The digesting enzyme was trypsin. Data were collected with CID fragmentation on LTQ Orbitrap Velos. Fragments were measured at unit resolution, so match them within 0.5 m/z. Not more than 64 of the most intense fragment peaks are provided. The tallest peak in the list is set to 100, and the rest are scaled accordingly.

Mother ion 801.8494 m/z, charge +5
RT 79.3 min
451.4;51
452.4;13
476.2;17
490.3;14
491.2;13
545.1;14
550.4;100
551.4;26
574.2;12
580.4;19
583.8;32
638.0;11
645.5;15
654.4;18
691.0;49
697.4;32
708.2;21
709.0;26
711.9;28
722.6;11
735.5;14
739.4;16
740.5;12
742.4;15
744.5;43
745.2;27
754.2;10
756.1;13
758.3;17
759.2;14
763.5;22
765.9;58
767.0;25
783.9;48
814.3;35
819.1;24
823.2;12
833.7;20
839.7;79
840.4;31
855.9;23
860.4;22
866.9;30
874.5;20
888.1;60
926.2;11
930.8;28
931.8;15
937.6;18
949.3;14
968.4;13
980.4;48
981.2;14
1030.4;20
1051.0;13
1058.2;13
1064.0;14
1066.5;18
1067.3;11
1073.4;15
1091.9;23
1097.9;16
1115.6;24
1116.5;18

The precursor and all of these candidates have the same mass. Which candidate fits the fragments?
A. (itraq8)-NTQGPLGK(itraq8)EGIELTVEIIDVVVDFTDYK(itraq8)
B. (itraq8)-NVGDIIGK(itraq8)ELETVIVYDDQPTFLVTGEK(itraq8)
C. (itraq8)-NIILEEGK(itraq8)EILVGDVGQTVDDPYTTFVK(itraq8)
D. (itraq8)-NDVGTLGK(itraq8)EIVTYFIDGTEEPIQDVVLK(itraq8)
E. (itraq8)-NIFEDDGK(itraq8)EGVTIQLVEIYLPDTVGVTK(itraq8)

Answer: C

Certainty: 99%
Ion assignments: y1 451.4 | y1 13C 452.4 | y2 550.4 | y2 13C 551.4 | b3 645.5 | y3 697.4 | b10^2 874.5 | y13^2 888.1 | y14^2 937.6 | y17^2 or b7 1073.4